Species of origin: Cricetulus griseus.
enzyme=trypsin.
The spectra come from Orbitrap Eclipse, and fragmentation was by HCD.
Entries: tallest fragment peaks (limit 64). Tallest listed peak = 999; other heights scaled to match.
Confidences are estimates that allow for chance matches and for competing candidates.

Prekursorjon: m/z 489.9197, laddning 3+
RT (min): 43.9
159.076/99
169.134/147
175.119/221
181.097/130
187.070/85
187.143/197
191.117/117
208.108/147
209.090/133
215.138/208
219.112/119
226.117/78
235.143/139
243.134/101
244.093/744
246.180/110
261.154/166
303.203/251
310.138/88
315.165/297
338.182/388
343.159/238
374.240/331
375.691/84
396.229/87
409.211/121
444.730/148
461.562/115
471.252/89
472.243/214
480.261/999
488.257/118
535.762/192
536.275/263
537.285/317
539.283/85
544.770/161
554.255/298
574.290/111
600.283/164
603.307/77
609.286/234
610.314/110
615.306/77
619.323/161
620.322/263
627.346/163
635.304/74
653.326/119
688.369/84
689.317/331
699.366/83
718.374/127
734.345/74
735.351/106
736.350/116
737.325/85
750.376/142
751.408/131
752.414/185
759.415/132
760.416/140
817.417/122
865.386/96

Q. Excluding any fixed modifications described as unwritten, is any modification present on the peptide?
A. None to report.

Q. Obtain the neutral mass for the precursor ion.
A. It comes to 1466.737 Da, via (m/z − 1.00728) × 3.

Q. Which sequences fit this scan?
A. YVKPTEPVTDYR (prob. 99%)

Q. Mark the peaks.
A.
* 175.12 = y1
* 338.18 = y2
* 554.26 = y4
* 653.33 = y5
* 750.38 = y6
* 375.69 = y6(2+)
* 603.31 = y10(2+)
* 718.37 = b6
* 235.14 = a2
Apparently also in the isolation window: LKEQQLEEAAKDQEAAR (4+, m/z 490.00): y5 574.29, b5 627.35, y6 689.32, y7 817.42